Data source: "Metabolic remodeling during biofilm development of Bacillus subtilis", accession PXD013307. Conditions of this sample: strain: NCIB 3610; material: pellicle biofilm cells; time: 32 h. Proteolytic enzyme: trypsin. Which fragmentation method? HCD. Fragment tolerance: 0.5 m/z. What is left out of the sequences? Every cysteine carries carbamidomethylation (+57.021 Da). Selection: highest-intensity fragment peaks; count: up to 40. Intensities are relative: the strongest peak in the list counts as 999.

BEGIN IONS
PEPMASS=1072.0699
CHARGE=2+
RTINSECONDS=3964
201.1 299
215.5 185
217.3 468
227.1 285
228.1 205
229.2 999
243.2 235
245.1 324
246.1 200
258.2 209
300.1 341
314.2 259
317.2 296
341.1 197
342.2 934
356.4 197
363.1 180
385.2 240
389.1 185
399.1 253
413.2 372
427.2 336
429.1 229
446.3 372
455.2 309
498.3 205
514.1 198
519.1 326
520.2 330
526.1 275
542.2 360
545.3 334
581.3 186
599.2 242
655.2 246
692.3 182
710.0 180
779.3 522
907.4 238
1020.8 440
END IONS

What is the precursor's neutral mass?
2142.125 Da, which is the difference m/z − 1.00728 multiplied by 2.

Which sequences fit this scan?
VEILAEGPENALQSFVEAVK [99%]

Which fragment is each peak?
a2 201.1 | b2 229.2 | a3 314.2 | y3 317.2 | b3 342.2 | y4 446.3 | b4 455.2 | a5 498.3 | b5 526.1 | y5 545.3 | b6 655.2 | y6 692.3 | y7 779.3 | y8 907.4 | y9 1020.8

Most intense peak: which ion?
The ion observed at m/z 229.2 is b2. It represents the first 2 residues (VE), charge 1+.

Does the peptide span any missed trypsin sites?
No site was missed.

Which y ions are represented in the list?
y3, y4, y5, y6, y7, y8 and y9.